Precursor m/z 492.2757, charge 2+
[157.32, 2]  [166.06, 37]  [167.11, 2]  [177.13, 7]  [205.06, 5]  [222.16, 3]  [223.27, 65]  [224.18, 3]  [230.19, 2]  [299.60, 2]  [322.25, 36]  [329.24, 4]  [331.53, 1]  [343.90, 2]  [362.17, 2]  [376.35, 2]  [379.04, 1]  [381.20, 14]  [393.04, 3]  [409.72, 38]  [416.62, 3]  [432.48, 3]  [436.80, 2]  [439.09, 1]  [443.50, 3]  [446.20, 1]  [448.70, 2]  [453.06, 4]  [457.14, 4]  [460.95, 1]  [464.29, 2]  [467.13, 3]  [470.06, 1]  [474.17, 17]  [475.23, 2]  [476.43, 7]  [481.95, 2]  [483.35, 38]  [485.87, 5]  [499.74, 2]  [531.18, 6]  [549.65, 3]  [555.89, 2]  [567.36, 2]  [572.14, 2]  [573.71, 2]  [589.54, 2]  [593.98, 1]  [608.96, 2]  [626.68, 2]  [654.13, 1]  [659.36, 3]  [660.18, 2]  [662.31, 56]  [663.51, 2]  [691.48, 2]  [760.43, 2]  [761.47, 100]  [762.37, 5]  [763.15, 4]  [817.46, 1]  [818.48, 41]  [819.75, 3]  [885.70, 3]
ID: [TMT6plex]-TSLMVGF
Confidence in the match: highly likely, 95%
Mods: a TMT 6/10/11-plex tag on the N-terminus
Formula: C42[13C]4H75N8[15N]O12S
Calculated mass: 982.5360 Da
Precursor error: +0.8 ppm
Bond coverage: 4 of 6
Assignments:
166.06  y1
205.06  y2-H2O
223.27  y2
322.25  y3
483.35  parent-H2O^2+
531.18  b3
662.31  b4
663.51  b4 iso1
761.47  b5
762.37  b5 iso1
818.48  b6

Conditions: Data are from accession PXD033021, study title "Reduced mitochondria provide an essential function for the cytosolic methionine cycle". This sample is of Paratrimastix pyriformis origin. The sample: material: cells; tmt channels: differential centrifugation subcellular fractions (LOPIT). Proteolysis: trypsin. MS2 spectra: CID, acquired on Orbitrap Fusion. MS2 resolution: low (0.5 m/z tolerance).